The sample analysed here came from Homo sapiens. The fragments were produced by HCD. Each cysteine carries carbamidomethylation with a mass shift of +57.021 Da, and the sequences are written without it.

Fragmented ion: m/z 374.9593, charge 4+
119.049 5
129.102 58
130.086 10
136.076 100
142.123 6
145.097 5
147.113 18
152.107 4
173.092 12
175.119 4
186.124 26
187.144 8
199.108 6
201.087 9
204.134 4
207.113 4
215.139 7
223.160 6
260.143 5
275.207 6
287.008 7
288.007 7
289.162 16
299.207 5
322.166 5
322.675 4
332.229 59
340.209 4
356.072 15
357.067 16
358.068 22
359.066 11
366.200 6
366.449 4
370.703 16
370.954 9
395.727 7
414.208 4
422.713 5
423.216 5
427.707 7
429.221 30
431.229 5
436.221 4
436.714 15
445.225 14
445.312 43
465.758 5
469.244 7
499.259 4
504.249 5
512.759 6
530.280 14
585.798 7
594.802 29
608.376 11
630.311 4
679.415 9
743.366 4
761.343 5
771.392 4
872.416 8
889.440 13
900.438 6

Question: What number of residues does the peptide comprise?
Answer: Residue count: 13.

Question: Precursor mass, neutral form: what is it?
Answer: It comes to 1495.808 Da, via (m/z − 1.00728) × 4.

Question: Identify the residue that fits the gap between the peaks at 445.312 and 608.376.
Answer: The observed gap, 163.064, agrees with the residue mass of tyrosine (Y), 163.063.

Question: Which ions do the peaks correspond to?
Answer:
147.113: y_1
275.207: y_2
332.229: y_3
445.312: y_4
223.160: y_4(2+)
608.376: y_5
679.415: y_6
340.209: y_6(2+)
260.143: b_2
130.086: b_3(3+)
889.440: b_8
445.225: b_8(2+)
129.102: y_1-H2O
395.727: y_7-H2O(2+)
872.416: b_8-NH3
436.221: b_8-H2O(2+)
436.714: b_8-NH3(2+)
370.703: prec-NH3(4+)
145.097: internal-TA-CO
173.092: internal-TA
186.124: internal-GK
201.087: internal-AE
299.207: internal-LGK
136.076: imm(Y)
370.954: prec-NH3(4+) isotope

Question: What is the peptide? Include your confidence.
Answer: KMKETAEAYLGKK - 0.99